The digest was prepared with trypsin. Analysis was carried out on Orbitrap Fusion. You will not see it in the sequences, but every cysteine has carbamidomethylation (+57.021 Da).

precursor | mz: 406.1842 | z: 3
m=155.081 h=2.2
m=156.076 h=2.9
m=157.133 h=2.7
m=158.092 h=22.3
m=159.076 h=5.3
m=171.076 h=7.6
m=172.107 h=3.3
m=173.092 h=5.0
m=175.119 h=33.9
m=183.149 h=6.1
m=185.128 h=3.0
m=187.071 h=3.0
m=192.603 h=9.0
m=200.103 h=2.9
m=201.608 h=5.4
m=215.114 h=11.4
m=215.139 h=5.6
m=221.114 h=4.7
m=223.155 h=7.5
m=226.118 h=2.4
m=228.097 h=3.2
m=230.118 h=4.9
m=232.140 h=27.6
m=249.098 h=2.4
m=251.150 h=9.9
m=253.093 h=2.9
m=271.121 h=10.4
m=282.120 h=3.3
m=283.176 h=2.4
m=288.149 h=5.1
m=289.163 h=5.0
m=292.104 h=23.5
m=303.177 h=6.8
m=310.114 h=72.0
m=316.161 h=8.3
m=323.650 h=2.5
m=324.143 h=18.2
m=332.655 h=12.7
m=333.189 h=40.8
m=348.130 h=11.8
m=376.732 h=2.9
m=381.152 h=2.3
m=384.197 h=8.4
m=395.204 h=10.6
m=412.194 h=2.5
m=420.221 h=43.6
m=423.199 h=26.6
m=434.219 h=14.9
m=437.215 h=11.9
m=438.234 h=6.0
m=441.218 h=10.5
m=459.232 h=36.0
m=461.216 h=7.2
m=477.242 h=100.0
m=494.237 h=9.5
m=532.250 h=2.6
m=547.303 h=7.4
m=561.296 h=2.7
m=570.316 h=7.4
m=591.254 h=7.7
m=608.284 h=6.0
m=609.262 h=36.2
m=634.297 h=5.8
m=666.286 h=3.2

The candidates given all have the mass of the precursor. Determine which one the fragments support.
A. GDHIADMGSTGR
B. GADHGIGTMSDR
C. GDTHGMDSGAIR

GDHIADMGSTGR, choice A. Ion types: b and y; matched: 10 for A, 5 for B and 1 for C.

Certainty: 99%
Interpreted peaks: y_1+ at 175.119, y_2+ at 232.140, y_3+ at 333.189, y_4+ at 420.221, y_5+ at 477.242, y_6+ at 608.284, b_3+ at 310.114, b_4+ at 423.199, b_5+ at 494.237, b_6+ at 609.262, y_1-NH3+ at 158.092, y_2-NH3+ at 215.114, y_3-NH3+ at 316.161, y_4-H2O++ at 201.608, y_5-H2O+ at 459.232, y_5-H2O++ at 230.118, b_3-H2O+ at 292.104, b_6-H2O+ at 591.254, a_3+ at 282.120, a_4+ at 395.204, int(IA-CO) at 157.133, int(TG) at 159.076, int(IA) at 185.128, int(AD) at 187.071, int(HI-CO) at 223.155, int(HI) at 251.150, int(DH) at 253.093, int(DHIA) at 437.215